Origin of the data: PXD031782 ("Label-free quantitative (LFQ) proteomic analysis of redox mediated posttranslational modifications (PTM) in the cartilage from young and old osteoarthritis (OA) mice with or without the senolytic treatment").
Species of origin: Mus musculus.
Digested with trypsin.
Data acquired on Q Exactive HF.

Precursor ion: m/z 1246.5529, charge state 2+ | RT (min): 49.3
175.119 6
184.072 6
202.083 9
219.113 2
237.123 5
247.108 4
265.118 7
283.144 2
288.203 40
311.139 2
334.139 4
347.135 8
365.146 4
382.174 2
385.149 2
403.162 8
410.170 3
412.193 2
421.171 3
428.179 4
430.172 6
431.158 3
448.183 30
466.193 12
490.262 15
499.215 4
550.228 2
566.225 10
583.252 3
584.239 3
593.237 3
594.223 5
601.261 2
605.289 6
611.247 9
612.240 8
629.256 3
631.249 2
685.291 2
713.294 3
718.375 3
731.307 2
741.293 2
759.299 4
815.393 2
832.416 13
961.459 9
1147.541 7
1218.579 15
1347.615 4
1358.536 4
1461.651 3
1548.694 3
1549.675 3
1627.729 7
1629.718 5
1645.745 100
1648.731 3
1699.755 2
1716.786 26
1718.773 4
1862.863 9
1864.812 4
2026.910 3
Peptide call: (cam)-GSYTYFAPSNEAWENLDSDIR
How sure: 0.65
Alternative assignments: something else [0.35]
Labelled peaks:
y14+	1645.75
y2+	288.20
b4-H2O+	448.18
y15+	1716.79
y10+	1218.58
y4+	490.26
y7+	832.42
b4+	466.19
b2+	202.08
b5-H2O+	611.25
y8+	961.46
b3-H2O+	347.14
y9+	1147.54
int YT	265.12
y14-H2O+	1627.73
int WEN	430.17
y1+	175.12
y5+	605.29
b2-H2O+	184.07
int YT-CO	237.12
int YT-H2O	247.11
int YTY	428.18
y11+	1347.62
b3+	365.15
int PSNEA	499.22
y6+	718.38
b5+	629.26
y13+	1548.69
int YTY-H2O	410.17
y12+	1461.65
y17+	2026.91
y7-NH3+	815.39
int YF-CO	283.14
int PSNEAW	685.29
y15-NH3+	1699.76
a5+	601.26
int YFA	382.17
int YF	311.14
int FA	219.11